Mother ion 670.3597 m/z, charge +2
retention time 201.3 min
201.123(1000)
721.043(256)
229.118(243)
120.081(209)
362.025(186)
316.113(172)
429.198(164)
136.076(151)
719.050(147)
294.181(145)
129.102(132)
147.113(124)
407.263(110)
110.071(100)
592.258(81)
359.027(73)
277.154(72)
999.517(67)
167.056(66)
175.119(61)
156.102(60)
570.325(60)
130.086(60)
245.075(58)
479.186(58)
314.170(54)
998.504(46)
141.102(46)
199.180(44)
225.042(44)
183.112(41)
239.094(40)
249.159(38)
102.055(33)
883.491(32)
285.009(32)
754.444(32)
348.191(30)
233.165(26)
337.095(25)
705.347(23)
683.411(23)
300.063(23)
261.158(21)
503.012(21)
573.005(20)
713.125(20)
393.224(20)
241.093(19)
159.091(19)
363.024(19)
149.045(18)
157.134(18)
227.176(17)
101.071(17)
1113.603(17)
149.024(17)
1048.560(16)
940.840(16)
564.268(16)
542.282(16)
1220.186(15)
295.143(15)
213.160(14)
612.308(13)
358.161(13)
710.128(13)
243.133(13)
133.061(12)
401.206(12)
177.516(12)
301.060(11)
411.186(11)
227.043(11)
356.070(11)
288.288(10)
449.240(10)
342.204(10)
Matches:
  DIIDEALYLFK (confidence 99%)
PTMs: none
Theoretical neutral mass: 1338.7071 Da
Explained intensity: 61%
Cleavages seen: 9 of 10
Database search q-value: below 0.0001
Protein: Actin-related protein 2/3 complex subunit 3 (G4VSI1)
Residues: 40-50
Taxon: Schistosoma mansoni
Measured neutral mass: 1338.705 Da
Residues the ladder does not order: D1-I2
What each peak is: a2 (201.12) | b2 (229.12) | immonium F (120.08) | internal DEA (316.11) | internal IDEA (429.20) | immonium Y (136.08) | y2 (294.18) | y1-H2O (129.10) | y1 (147.11) | y3 (407.26) | y2-NH3 (277.15) | y4 (570.33) | y1-NH3 (130.09) | internal DE (245.08) | internal EAL (314.17) | y8 (998.50) | internal II-CO (199.18) | immonium E (102.06) | y7 (883.49) | y6 (754.44) | internal ALY (348.19) | internal LF-CO (233.17) | y5 (683.41) | internal LF (261.16) | internal II (227.18) | internal IDE (358.16) | b3 (342.20)

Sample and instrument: The sample was obtained from Schistosoma mansoni. Experimental condition: material: male posterior third (back end); time: adult, 45 days after mouse infection; sex: male. The enzyme used for digestion was trypsin.